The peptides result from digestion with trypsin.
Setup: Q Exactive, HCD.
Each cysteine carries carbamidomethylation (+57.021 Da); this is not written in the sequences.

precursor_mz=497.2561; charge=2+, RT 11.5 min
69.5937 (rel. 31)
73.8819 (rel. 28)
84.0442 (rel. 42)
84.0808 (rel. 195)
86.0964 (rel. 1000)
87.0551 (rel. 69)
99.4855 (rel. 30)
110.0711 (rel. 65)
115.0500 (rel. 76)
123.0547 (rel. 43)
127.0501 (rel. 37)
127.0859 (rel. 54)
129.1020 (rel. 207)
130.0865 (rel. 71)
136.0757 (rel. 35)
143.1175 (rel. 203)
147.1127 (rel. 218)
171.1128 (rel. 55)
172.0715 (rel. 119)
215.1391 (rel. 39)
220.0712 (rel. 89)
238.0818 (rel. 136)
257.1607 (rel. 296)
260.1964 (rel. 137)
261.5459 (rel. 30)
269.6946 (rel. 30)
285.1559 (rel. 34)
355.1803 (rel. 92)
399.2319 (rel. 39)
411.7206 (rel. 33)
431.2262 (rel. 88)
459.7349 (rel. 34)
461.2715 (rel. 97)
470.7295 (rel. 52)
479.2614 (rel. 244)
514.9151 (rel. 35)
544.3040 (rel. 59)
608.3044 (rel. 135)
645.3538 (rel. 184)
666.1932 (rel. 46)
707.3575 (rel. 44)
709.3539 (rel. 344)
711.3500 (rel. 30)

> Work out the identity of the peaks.
immonium K-NH3 = 84.08; immonium L/I = 86.10; a2 = 87.06; b2 = 115.05; y1-H2O = 129.10; y1-NH3 = 130.09; int(GL-CO) = 143.12; y1 = 147.11; int(GL) = 171.11; b3 = 172.07; int(LT) = 215.14; a4 = 257.16; y2 = 260.20; b4 = 285.16; y6^2 = 355.18; y7^2 = 411.72; y8-H2O^2 = 431.23; y9-H2O^2 = 459.73; y4 = 461.27; y5-CH4SO = 544.30; y5 = 608.30; y6-CH4SO = 645.35; y6 = 709.35

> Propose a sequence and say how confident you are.
- GGGLTM(ox)SNLK (confidence 0.99)